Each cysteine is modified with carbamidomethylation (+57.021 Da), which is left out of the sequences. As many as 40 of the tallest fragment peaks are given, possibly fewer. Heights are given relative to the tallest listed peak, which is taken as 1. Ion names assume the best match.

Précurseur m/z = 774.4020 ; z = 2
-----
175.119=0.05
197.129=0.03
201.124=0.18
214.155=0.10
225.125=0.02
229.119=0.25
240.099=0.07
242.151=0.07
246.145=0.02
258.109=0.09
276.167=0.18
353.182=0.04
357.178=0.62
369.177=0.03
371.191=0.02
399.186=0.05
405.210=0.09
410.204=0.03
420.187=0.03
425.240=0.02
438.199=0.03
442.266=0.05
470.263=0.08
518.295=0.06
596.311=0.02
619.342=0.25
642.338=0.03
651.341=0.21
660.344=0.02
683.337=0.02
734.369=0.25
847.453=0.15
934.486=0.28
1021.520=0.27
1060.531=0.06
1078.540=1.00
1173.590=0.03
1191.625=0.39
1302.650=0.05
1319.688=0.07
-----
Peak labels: 175.119 is y1 | 276.167 is y2 | 405.210 is y3 | 518.295 is y4 | 619.342 is y5 | 734.369 is y6 | 847.453 is y7 | 934.486 is y8 | 1021.520 is y9 | 1078.540 is y10 | 1191.625 is y11 | 596.311 is y11^2 | 1319.688 is y12 | 660.344 is y12^2 | 229.119 is b2 | 357.178 is b3 | 470.263 is b4 | 1060.531 is y10-H2O | 1302.650 is y12-NH3 | 651.341 is y12-H2O^2 | 683.337 is b7-H2O | 201.124 is a2 | 442.266 is a4 | 214.155 is int. QL-CO | 240.099 is int. EQ-H2O | 242.151 is int. QL | 258.109 is int. EQ | 353.182 is int. EQL-H2O | 371.191 is int. EQL
Likeliest peptide: VEQLGSSLDTLQ(+0.98)TR (prob. 99%)
PTMs: deamidation on Q12
Molecular formula: C64H110N18O26
Calculated monoisotopic mass: 1546.7839 Da
Mass error: +3.6 ppm
Organism: Homo sapiens
Residues the ladder does not order: V1-E2

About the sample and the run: Organism of origin: Homo sapiens. Proteolytic enzyme: trypsin. The spectra were recorded with HCD fragmentation.